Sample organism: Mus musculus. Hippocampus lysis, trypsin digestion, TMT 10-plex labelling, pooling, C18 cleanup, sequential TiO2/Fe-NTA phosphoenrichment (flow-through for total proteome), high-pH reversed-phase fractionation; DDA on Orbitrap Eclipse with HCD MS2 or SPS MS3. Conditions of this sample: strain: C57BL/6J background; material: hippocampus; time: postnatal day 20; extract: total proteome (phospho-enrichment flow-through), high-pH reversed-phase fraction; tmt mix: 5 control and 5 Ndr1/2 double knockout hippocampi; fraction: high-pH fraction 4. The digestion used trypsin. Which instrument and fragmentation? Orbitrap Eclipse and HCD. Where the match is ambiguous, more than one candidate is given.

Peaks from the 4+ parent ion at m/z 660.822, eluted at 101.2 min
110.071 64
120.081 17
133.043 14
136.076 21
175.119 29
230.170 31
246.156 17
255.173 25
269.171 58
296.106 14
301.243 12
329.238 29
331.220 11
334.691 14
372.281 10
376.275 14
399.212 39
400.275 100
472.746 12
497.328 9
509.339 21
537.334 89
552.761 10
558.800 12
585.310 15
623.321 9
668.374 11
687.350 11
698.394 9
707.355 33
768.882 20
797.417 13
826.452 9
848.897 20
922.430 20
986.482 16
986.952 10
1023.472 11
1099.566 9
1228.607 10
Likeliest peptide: [TMT6plex]-VAHMEFC[Carbamidomethyl]YQELC[Carbamidomethyl]QLAAERR (0.99)
Elemental formula: C110[13C]4H179N32[15N]O33S3
Calculated monoisotopic mass: 2639.2610 Da
Bond coverage: 12 of 18
Protein match: Spectrin beta chain, non-erythrocytic 1 (Sptbn1, Q62261)
Protein positions: 613-631
Species: Mus musculus
Precursor neutral mass: 2639.259 Da
Ion assignments:
110.07 Imm-H
120.08 Imm-F
133.04 Imm-C(cam)
136.08 Imm-Y
175.12 y1
230.17 intact tag
269.17 b3++
301.24 a1
329.24 b1
331.22 y2
334.69 b4++
372.28 a2
399.21 b5++
400.28 b2
472.75 b6++
509.34 a3
537.33 b3
552.76 b7++
558.80 y9++
585.31 y5-NH3
623.32 y10++
668.37 b4
687.35 y11++
698.39 y6-NH3
768.88 y12++
797.42 b5
826.45 y7-NH3
848.90 y13++
922.43 y14++
986.48 y8-NH3
986.95 y15++
1099.57 y9-NH3
1228.61 y10-NH3